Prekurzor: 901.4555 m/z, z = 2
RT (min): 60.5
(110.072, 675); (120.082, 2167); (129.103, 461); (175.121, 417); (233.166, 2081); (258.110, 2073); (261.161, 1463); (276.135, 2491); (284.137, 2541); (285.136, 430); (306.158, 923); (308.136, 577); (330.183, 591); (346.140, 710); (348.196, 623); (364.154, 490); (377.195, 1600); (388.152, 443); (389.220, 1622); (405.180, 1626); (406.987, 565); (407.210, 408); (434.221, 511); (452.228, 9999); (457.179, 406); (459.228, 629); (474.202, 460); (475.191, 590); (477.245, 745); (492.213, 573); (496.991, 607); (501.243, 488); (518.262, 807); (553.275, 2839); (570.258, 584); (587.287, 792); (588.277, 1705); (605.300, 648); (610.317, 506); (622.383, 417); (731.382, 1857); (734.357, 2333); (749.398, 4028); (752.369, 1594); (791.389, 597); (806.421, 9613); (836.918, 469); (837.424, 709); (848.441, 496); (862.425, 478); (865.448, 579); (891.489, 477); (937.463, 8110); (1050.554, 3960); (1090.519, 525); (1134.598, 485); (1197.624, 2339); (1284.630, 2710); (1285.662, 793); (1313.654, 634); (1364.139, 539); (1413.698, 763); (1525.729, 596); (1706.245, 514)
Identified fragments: 284.14 y3+, 452.23 y5+, 553.28 y6+, 749.40 y8+, 806.42 y9+, 937.46 y10+, 1050.55 y11+, 1197.62 y12+, 1284.63 y13+, 1413.70 y14+, 261.16 b2+, 389.22 b3+, 518.26 b4+, 605.30 b5+, 752.37 b6+, 865.45 b7+, 731.38 y8-H2O+, 501.24 b4-NH3+, 587.29 b5-H2O+, 588.28 b5-NH3+, 734.36 b6-H2O+, 233.17 a2+, 258.11 internal QE, 276.14 internal FQ, 306.16 internal PAH, 330.18 internal SFI-H2O, 346.14 internal ESF-H2O, 348.20 internal SFI, 364.15 internal ESF, 377.20 internal PAHA, 405.18 internal FQE, 492.21 internal FQES, 110.07 Imm-H, 120.08 Imm-F
Candidate peptides:
1. IFQESFIMGPVTPAHAG (99%)
Mods: none
Error: +5.3 ppm
Share of listed intensity explained: 83%
Bond coverage: 11 of 16
Source protein: Killer cell immunoglobulin-like receptor 3DL2 (KIR3DL2, P43630)
Residues: 75-91
Stretches of unproven order: I1-F2, P10-V11, P13-A14, H15-G17

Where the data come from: The biological material was derived from Homo sapiens. The fragmentation method was HCD.